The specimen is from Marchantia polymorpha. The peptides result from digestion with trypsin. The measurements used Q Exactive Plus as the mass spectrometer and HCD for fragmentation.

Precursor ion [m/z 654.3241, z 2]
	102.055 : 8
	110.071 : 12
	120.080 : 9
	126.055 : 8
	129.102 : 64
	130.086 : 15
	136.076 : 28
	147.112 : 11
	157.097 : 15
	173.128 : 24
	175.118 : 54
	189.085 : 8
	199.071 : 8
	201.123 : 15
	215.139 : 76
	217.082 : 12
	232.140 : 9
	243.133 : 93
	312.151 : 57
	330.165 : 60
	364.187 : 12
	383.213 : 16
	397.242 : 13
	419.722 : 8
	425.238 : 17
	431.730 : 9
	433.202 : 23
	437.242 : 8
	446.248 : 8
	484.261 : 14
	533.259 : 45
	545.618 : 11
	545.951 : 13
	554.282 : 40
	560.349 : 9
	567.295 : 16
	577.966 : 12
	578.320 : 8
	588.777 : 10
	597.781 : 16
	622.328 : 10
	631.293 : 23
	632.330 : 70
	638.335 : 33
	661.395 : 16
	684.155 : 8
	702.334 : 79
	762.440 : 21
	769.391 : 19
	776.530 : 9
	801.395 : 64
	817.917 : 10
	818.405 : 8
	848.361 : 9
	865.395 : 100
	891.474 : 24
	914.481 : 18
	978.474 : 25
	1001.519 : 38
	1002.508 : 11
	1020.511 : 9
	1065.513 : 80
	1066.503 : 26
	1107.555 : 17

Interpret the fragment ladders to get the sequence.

In neutral form, the 2+ precursor at m/z 654.3241 has a mass of 1306.634 Da.

y-ion ladder, read starting at the C-terminus, from H2O plus a proton (19.018):
y1 175.118: +156.100 = R
y3 383.213: +208.095 = a gap that fits A + H (order open)
y4 484.261: +101.048 = T
y5 631.293: +147.032 = M(+15.99)
y6 702.334: +71.041 = A
y7 865.395: +163.061 = Y
y8 978.474: +113.079 = L/I
y9 1065.513: +87.039 = S
Delta (MH+ - last y): 242.13 = a gap that fits E + L/I, or K + N (order open)

b fragments, read from the N-terminus, starting with one proton (1.007):
b2 243.133: +242.126 = a gap that fits E + L/I, or K + N (order open)
b3 330.165: +87.032 = S

Partial sequence: {242.126}SLYAM[+15.9949]T{208.095}R. Leu and Ile weigh the same, so both are written L.

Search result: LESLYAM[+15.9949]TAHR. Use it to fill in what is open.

242.126 Da is LE, whose residues add up to 242.127.
208.095 Da is AH, whose residues add up to 208.096.
The peptide's calculated mass is 1306.634 Da.

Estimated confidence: 99%
Peak assignments:
imm. E: 102.055
imm. H: 110.071
imm. Y: 136.076
internal SL-CO: 173.128
y1: 175.118
internal ES-CO: 189.085
internal ES-H2O: 199.071
internal SL: 201.123
a2: 215.139
internal ES: 217.082
b2: 243.133
b3-H2O: 312.151
b3: 330.165
internal SLY: 364.187
y3: 383.213
b4-H2O: 425.238
y7²⁺: 433.202
y4: 484.261
y9²⁺: 533.259
y5-CH4SO: 567.295
y10-H2O²⁺: 588.777
y10²⁺: 597.781
y5: 631.293
y6-CH4SO: 638.335
y6: 702.334
y7-CH4SO: 801.395
y7-NH3: 848.361
y7: 865.395
y8-CH4SO: 914.481
y8: 978.474
y9-CH4SO: 1001.519
y9: 1065.513